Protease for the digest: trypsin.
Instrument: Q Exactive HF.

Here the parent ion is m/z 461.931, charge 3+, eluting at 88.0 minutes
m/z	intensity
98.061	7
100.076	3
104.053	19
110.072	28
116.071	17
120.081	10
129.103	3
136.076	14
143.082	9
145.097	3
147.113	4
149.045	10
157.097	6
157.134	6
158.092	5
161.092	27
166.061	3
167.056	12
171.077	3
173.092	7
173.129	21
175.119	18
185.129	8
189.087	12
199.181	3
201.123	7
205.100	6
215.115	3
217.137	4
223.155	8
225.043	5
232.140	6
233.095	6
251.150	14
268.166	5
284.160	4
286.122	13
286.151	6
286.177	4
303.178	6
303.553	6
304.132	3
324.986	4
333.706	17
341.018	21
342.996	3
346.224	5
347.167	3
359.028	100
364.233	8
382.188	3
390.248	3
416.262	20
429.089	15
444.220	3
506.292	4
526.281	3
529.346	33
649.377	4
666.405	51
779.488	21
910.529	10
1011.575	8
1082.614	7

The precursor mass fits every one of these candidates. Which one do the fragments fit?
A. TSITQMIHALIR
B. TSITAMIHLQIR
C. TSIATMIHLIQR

The peptide is TSIATMIHLIQR (C). Matches among the b and y ions: 3 for A, 10 for B and 13 for C.

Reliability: 99%
Assigned peaks: 175.119 y1, 303.178 y2, 416.262 y3, 529.346 y4, 666.405 y5, 333.706 y5 2+, 779.488 y6, 390.248 y6 2+, 910.529 y7, 1011.575 y8, 506.292 y8 2+, 1082.614 y9, 189.087 b2, 158.092 y1-NH3, 286.151 y2-NH3, 649.377 y5-NH3, 171.077 b2-H2O, 284.160 b3-H2O, 161.092 a2, 145.097 int. AT-CO, 157.134 int. IA-CO, 173.092 int. AT, 173.129 int. SI-CO, 185.129 int. IA, 201.123 int. SI, 205.100 int. TM-CO, 223.155 int. IH-CO, 233.095 int. TM, 251.150 int. IH, 268.166 int. IAT-H2O, 286.122 int. ATM-H2O, 286.177 int. IAT, 304.132 int. ATM, 364.233 int. IHL, 382.188 int. MIH, 104.053 Imm-M, 110.072 Imm-H